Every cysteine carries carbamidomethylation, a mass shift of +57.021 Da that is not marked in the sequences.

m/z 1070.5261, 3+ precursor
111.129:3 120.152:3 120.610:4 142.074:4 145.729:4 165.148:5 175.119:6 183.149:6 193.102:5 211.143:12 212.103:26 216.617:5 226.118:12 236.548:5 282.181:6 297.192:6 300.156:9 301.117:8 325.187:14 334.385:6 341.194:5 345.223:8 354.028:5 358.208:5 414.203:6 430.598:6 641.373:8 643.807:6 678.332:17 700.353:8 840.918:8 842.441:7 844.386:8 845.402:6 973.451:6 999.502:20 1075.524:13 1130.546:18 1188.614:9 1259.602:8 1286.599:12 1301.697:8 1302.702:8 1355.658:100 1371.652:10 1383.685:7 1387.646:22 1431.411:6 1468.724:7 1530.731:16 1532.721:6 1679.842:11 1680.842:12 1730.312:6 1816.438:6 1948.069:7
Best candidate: [Delta:H(2)C(2)]-IAATM[Oxidation]ENAQKGEIMPNIPQMSAFWYAVR
Probability correct: 0.35
Other contenders: -
Measured neutral mass: 3208.556 Da
Identified fragments:
- y11, 1355.658
- internal PN, 212.103
- y8, 999.502
- y9, 1130.546
- y11++, 678.332
- b14, 1530.731
- internal PNI, 325.187
- internal PQ, 226.118
- y14 13C, 1680.842
- b2, 211.143
- b12, 1286.599
- y14, 1679.842
- internal GEI, 300.156
- b13++, 700.353
- b8, 844.386
- y3, 345.223
- y12, 1468.724
- b12++, 643.807
- a2, 183.149
- y1, 175.119
- b3, 282.181

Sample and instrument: Organism(s): Homo sapiens. Sample conditions: material: recombinant DNMT3A1 (1-427) in complex with H3Kc36me2 nucleosomes; treatment: EDC/sulfo-NHS cross-linking; extract: gel bands above DNMT3A1 1-427, tryptic digest. The proteins were cleaved with trypsin. Note that the instrument was Orbitrap Fusion Lumos.